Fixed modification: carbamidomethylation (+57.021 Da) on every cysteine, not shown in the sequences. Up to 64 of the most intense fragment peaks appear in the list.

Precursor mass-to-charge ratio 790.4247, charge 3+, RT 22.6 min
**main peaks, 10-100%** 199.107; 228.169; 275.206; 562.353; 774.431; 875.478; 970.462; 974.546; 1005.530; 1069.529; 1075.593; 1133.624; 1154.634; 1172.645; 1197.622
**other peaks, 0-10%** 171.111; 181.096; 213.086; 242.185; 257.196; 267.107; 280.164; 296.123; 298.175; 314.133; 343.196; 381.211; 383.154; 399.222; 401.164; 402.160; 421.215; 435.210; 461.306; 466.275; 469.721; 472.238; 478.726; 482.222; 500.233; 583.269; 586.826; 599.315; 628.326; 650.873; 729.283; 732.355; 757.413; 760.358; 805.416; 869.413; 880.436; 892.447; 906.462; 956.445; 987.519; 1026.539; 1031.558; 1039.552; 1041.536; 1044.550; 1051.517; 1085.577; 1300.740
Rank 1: VKDM[Oxidation]IEHSLKPTVTPDTSVKK [99%]
Mods: oxidation on M4
Elemental formula: C103H177N27O34S
Theoretical neutral mass: 2368.2672 Da
Precursor mass error: -6.3 ppm
Matched intensity: 82%
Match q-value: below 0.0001
Protein's organism: Flavobacterium johnsoniae
Fragment ions: 275.206 y2 | 461.306 y4 | 562.353 y5 | 774.431 y7 | 875.478 y8 | 974.546 y9 | 1075.593 y10 | 1172.645 y11 | 586.826 y11^2 | 1300.740 y12 | 650.873 y12^2 | 228.169 b2 | 343.196 b3 | 732.355 b6 | 869.413 b7 | 435.210 b7^2 | 956.445 b8 | 478.726 b8^2 | 1069.529 b9 | 1197.622 b10 | 599.315 b10^2 | 257.196 y2-H2O | 1154.634 y11-H2O | 1005.530 y18-NH3^2 | 805.416 b7-CH4SO | 892.447 b8-CH4SO | 469.721 b8-H2O^2 | 1051.517 b9-H2O | 1133.624 b10-CH4SO | 1041.536 a9 | 171.111 int. PT-CO | 181.096 int. PT-H2O | 199.107 int. PT | 213.086 int. PD | 242.185 int. LK | 267.107 int. EH | 280.164 int. PTV-H2O | 296.123 int. TPD-H2O | 298.175 int. PTV | 314.133 int. TPD | 399.222 int. PTVT | 401.164 int. PDTS | 466.275 int. HSLK | 500.233 int. PDTSV | 628.326 int. PDTSVK

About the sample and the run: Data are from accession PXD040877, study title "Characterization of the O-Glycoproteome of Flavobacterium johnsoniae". The sample was obtained from Flavobacterium johnsoniae UW101. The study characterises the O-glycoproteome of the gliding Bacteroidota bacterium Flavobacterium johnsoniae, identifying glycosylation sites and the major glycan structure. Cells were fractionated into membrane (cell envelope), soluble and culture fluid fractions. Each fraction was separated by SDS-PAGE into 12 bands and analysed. Digestion: trypsin. The peptides were measured on Orbitrap Fusion Lumos.